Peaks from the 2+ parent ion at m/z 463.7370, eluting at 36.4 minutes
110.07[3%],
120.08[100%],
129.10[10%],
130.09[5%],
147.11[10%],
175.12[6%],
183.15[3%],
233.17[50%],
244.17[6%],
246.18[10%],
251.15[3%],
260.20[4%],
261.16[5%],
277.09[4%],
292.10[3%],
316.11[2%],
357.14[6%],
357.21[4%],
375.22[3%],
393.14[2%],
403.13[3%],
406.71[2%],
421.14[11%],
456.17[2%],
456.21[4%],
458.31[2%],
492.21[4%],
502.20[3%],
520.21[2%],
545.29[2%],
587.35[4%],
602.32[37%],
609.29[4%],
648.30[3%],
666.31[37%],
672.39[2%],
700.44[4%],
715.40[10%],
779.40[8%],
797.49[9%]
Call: FLGSM(+15.99)EVK
Confidence: near certain
Mods: oxidation on M5
Formula: C41H67N9O13S
Theoretical neutral mass: 925.4579 Da
From protein: DCC-interacting protein 13-alpha (APPL1, Q9UKG1)
Species: Homo sapiens
Measured neutral mass: 925.459 Da
Order not shown by the fragments: S4-M5
Interpreted peaks: 120.08 [F immonium] | 129.10 [y1-H2O] | 130.09 [y1-NH3] | 147.11 [y1] | 233.17 [a2] | 246.18 [y2] | 261.16 [b2] | 277.09 [int. M(+15.99)E] | 292.10 [int. GSM(+15.99)] | 357.21 [y3-H2O] | 375.22 [y3] | 421.14 [int. GSM(+15.99)E] | 545.29 [y5-CH4SO] | 602.32 [y6-CH4SO] | 609.29 [y5] | 648.30 [y6-H2O] | 666.31 [y6] | 715.40 [y7-CH4SO] | 779.40 [y7]

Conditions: Sample from Homo sapiens. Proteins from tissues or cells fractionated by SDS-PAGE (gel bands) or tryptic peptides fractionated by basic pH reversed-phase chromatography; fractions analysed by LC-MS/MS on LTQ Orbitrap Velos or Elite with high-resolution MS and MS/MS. Conditions of this sample: clinical group: histologically normal; time: adult; material: frontal cortex; extract: SDS-PAGE gel protein fractionation; method: gel fractionation, LTQ Orbitrap Elite; fraction: 10. The protease used was trypsin. Fragmentation type: HCD.